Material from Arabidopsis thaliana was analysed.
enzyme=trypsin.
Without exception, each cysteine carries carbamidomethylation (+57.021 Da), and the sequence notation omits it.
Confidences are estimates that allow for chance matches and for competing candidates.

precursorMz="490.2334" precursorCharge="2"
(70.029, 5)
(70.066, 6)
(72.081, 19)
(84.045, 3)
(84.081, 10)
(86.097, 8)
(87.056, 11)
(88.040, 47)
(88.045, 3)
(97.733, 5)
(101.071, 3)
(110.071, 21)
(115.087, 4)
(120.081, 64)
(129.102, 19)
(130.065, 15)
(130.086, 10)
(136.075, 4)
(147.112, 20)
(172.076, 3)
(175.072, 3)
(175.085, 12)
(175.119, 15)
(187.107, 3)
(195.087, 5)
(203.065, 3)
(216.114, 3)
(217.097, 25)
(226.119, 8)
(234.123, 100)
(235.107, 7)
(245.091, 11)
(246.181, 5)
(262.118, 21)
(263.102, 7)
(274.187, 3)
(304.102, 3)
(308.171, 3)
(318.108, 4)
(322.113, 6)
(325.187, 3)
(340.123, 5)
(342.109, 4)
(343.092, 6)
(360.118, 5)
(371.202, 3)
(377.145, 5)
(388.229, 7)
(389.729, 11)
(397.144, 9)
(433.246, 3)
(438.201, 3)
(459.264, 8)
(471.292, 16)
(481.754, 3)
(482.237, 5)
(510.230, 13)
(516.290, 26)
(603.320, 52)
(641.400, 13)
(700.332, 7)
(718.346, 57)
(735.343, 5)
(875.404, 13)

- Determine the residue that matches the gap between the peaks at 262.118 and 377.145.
  The residue matching the gap of 115.027 is aspartate (D), residue mass 115.027.

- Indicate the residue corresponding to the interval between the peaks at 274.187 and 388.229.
  The two peaks differ by 114.042; this matches asparagine (N), residue mass 114.043.

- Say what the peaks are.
  y1 +R 175.119 | y2 +V 274.187 | y3 +N 388.229 | y4 +A 459.264 | y5 +G 516.290 | y6 +S 603.320 | y7 +D 718.346 | b2 +NF 262.118 | b3 +D 377.145 | y3-NH3 371.202 | y7-H2O 700.332 | b2-NH3 245.091 | b3-NH3 360.118 | a1 87.056 | a2 234.123 | int. DS-CO 175.072 | int. DS 203.065 | int. FD-CO 235.107 | int. FD 263.102 | imm V 72.081 | imm D 88.040 | imm F 120.081

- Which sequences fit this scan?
  NFDSGANVR
Est. probability: 99%
Close rivals: n/a

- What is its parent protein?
  Putative RNA-binding protein (RBGD2, O22791), residues 100 to 108 (other genes whose proteins hold it: 1).